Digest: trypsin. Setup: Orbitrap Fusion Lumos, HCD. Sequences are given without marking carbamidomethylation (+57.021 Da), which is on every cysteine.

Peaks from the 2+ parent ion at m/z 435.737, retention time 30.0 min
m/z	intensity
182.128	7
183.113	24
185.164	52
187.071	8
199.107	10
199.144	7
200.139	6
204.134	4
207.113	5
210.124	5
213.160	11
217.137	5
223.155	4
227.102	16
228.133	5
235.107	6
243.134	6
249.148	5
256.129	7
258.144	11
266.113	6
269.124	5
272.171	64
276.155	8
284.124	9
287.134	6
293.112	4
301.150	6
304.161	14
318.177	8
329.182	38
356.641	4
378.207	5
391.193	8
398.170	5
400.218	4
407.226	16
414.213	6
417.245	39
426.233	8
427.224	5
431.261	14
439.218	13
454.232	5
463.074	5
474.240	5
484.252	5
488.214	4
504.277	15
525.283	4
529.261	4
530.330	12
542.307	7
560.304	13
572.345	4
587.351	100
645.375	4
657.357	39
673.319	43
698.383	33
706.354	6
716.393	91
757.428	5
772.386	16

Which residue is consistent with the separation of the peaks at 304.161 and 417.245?
A residue mass of 113.084, that of leucine or isoleucine (L/I), matches the observed gap of 113.084.

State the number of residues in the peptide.
Number of residues: 8.

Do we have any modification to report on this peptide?
No reportable modification.

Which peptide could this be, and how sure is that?
GPEGILER
Assignment confidence: 0.99
Alternatives: none

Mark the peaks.
587.351 y5, 716.393 y6, 417.245 y3, 698.383 y6-18, 407.226 y7(2+), 304.161 y2, 530.330 y4, 284.124 b3, 426.233 a5, 256.129 a3, 266.113 b3-18, 287.134 y2-17, 427.224 precursor-17(2+), 454.232 b5, 400.218 y3-17

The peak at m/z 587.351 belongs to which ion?
m/z 587.351 is due to y5, that is, the last 5 residues (GILER), charge 1+.

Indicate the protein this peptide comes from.
Exocyst complex component Sec8 (CTHT_0061930, G0SE01, Chaetomium thermophilum), residues 1038 to 1045.